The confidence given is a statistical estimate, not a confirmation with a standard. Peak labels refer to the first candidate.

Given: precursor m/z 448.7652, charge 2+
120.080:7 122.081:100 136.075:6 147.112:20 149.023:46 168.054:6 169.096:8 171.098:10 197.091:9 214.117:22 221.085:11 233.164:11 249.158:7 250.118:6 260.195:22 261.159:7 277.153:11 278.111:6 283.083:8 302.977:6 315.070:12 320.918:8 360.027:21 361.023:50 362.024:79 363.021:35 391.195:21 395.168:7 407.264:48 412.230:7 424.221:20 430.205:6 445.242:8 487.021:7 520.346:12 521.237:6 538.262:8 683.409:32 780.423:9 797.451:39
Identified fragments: 147.112 -> y1, 260.195 -> y2, 407.264 -> y3, 520.346 -> y4, 683.409 -> y5, 797.451 -> y6, 214.117 -> b2, 780.423 -> y6-NH3, 197.091 -> b2-NH3, 391.195 -> NYI internal, 424.221 -> YIF internal, 538.262 -> NYIF internal, 120.080 -> imm(F), 136.075 -> imm(Y)
Matches:
  VNYIFLK (0.50)
  VNYIFIK (0.50)
Precursor neutral mass: 895.516 Da

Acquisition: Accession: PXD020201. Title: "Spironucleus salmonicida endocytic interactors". Organism(s): Spironucleus salmonicida. Native anti-HA co-immunoprecipitation from wild-type and HA-CHC transgenic S. salmonicida trophozoites without cross-linking; SDS-PAGE, Instant blue staining, in-gel trypsin digestion; label-free LC-MS/MS on Orbitrap Fusion Lumos; Scaffold spectral-count filtering. Sample conditions: extract: native anti-HA co-immunoprecipitation eluate. Digestion was done with trypsin. Tandem mass spectra were obtained on Orbitrap Fusion Lumos.